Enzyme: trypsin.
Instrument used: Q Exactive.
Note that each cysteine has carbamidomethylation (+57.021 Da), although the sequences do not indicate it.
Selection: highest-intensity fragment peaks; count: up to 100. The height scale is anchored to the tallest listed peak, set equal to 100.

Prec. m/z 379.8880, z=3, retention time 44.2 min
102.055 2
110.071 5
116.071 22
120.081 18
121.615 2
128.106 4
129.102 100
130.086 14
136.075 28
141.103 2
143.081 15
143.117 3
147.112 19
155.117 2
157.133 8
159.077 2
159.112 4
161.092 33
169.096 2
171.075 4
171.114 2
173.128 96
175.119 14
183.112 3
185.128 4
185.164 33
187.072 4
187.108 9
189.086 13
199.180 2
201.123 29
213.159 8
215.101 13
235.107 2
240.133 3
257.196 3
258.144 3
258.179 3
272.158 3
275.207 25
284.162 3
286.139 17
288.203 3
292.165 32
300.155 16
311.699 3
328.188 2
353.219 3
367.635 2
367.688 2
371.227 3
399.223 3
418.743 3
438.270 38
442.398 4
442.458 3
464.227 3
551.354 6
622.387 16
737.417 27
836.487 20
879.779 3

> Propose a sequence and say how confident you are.
TSIVDAIYKK 99%

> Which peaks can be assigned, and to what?
129.102 is y1-H2O, 130.086 is y1-NH3, 136.075 is Y immonium, 147.112 is y1, 161.092 is a2, 171.075 is b2-H2O, 189.086 is b2, 257.196 is y2-H2O, 258.179 is y2-NH3, 275.207 is y2, 284.162 is b3-H2O, 286.139 is int(VDA), 300.155 is int(DAI), 311.699 is y5++, 328.188 is int(IVD), 399.223 is int(IVDA), 418.743 is y7++, 438.270 is y3, 551.354 is y4, 622.387 is y5, 737.417 is y6, 836.487 is y7

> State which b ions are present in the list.
b2.

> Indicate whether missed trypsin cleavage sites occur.
The sequence shows 1: after K9.